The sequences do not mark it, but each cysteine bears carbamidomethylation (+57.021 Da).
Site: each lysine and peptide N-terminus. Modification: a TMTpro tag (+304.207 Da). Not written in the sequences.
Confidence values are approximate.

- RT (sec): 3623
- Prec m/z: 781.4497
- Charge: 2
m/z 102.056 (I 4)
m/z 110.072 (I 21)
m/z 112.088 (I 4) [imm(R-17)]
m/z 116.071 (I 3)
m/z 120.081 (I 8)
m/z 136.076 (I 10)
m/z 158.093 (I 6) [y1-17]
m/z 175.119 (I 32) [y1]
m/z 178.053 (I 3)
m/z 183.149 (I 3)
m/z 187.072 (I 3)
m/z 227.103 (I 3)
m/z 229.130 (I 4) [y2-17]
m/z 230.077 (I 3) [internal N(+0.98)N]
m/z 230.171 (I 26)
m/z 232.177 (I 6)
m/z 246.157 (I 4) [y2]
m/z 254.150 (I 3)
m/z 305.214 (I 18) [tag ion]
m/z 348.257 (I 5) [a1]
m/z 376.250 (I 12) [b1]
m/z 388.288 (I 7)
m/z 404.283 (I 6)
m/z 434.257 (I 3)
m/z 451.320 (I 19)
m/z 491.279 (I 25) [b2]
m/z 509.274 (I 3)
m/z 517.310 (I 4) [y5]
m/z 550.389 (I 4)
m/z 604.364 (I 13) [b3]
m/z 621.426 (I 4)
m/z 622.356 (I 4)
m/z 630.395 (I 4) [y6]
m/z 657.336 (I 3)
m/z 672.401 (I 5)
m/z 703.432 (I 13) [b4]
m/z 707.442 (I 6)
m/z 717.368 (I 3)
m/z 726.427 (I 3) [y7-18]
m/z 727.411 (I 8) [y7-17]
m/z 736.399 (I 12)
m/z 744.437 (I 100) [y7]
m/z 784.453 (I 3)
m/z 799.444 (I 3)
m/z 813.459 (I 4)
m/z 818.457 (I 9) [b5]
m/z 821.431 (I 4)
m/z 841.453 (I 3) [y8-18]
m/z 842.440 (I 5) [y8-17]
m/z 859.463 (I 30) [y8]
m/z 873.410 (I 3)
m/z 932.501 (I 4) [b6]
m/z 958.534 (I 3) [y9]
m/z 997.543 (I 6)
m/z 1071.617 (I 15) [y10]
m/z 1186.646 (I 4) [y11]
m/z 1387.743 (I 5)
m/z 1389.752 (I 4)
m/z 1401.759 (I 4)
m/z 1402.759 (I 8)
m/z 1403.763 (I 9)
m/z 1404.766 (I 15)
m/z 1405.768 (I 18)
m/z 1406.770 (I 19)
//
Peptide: ADLVN(+0.98)NLGTIAR, high, 99%
Modifications: deamidation on N5; Formula: C61[13C]7H117N17[15N]2O22; Calculated mass: 1560.8796 Da; Precursor mass error: +3.4 ppm; Intensity explained: 54%; Bond coverage: 9 of 11; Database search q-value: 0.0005; Measured neutral mass: 1560.885 Da; Residues whose order the peaks leave open: G8-I10

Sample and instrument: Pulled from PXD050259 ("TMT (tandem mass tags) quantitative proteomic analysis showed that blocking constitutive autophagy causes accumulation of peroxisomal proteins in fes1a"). Source organism: Arabidopsis thaliana. Recorded for this sample: material: seedlings; medium: MS solid medium. The proteins had been digested by trypsin. Setup: Q Exactive HF, HCD.